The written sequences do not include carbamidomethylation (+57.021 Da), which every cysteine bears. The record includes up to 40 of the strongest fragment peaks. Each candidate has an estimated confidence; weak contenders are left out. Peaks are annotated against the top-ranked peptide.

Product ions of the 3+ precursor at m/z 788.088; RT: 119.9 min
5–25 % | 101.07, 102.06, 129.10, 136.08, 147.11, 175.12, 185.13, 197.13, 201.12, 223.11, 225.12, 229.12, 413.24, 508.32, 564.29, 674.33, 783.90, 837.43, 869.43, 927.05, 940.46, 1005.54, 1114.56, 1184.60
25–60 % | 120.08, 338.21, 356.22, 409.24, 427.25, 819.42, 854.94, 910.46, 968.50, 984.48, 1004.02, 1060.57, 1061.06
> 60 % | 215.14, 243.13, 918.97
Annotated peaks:
| m/z | ion |
|---|---|
| 147.11 | y(1) |
| 564.29 | y(5) |
| 869.43 | y(8) |
| 940.46 | y(9) |
| 783.90 | y(14)++ |
| 819.42 | y(15)++ |
| 854.94 | y(16)++ |
| 918.97 | y(17)++ |
| 968.50 | y(18)++ |
| 1004.02 | y(19)++ |
| 1060.57 | y(20)++ |
| 243.13 | b(2) |
| 356.22 | b(3) |
| 427.25 | b(4) |
| 129.10 | y(1)-H2O |
| 910.46 | y(17)-NH3++ |
| 225.12 | b(2)-H2O |
| 338.21 | b(3)-H2O |
| 409.24 | b(4)-H2O |
| 508.32 | b(5)-H2O |
| 102.06 | a(1) |
| 215.14 | a(2) |
| 185.13 | int LA |
| 201.12 | int LD-CO |
| 229.12 | int LD |
| 101.07 | immonium Q |
| 120.08 | immonium F |
Call: ELLAVQAALDRIEAGTFGTCVK, probability 99%
Backbone bonds with an ion: 11 of 21
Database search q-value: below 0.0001
Protein match: Prokaryotic dksA/traR C4-type zinc finger family protein (DLJ82_0463, A0A2Z4YA22)
Taxon: Rhizobium leguminosarum
Precursor neutral mass: 2361.242 Da

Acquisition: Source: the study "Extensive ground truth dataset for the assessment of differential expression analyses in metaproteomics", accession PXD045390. Digestion protease: trypsin. The peptide ions were fragmented by HCD; the mass spectrometer was Orbitrap Exploris 480.